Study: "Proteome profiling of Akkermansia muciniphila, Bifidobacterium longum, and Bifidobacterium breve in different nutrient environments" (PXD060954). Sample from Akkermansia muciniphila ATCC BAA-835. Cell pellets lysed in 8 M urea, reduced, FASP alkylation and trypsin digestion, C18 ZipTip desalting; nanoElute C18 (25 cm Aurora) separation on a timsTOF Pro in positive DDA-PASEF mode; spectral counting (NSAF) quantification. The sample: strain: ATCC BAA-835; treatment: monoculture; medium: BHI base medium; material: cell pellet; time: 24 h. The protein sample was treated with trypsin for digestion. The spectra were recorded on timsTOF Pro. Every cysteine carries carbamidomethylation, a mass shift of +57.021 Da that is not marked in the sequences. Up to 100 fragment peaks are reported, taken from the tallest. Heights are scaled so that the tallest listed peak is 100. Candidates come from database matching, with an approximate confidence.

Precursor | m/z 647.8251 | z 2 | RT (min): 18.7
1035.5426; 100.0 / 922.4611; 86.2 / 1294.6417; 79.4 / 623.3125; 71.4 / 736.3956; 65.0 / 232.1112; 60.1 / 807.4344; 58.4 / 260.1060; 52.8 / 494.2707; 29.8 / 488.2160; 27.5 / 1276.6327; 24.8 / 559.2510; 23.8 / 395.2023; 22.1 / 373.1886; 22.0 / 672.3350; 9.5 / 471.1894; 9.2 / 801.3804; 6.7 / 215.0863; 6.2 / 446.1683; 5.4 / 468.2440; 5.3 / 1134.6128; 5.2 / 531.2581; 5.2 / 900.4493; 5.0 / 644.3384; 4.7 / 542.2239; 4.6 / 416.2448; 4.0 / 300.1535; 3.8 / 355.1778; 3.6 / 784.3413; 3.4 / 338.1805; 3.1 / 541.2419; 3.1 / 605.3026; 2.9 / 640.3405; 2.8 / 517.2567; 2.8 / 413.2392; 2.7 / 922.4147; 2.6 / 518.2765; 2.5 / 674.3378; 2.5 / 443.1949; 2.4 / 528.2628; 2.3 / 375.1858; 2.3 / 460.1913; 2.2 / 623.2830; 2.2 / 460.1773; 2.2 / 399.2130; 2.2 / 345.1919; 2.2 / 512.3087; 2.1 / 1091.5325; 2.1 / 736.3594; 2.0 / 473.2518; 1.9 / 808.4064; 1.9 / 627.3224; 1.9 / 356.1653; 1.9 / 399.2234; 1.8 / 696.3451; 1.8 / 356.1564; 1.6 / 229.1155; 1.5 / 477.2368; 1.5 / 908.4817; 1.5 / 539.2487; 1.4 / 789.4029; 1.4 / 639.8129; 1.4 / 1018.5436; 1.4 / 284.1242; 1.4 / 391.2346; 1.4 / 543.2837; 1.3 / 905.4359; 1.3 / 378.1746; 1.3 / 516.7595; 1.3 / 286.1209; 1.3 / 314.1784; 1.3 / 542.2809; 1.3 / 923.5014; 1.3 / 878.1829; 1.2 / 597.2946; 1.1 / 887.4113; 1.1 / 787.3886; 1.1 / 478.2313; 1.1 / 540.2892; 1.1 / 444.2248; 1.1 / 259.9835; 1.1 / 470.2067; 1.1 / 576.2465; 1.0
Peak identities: 338.1805 (y2) | 395.2023 (y3) | 494.2707 (y4) | 623.3125 (y5) | 736.3956 (y6) | 807.4344 (y7) | 922.4611 (y8) | 1035.5426 (y9) | 518.2765 (y9^2+) | 1134.6128 (y10) | 260.1060 (b2) | 373.1886 (b3) | 488.2160 (b4) | 559.2510 (b5) | 672.3350 (b6) | 801.3804 (b7) | 900.4493 (b8) | 378.1746 (y3-NH3) | 605.3026 (y5-H2O) | 905.4359 (y8-NH3) | 355.1778 (b3-H2O) | 470.2067 (b4-H2O) | 541.2419 (b5-H2O) | 232.1112 (a2) | 345.1919 (a3) | 531.2581 (a5) | 644.3384 (a6) | 1294.6417 (parent) | 229.1155 (int. LD) | 300.1535 (int. LDA) | 399.2234 (int. VLDA) | 413.2392 (int. LDAI)
Possible identities: {"CVLDAIEVGYR": 0.99}
Calculated mass: 1293.6387 Da; Mass error: -2.4 ppm; Bond coverage: 9 of 10; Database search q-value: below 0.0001; Source protein: 2,5-didehydrogluconate reductase (Amuc_1800, B2UN07); Location: 31-41; Species: Akkermansia muciniphila; Measured neutral mass: 1293.636 Da; Residues whose order the peaks leave open: Y10-R11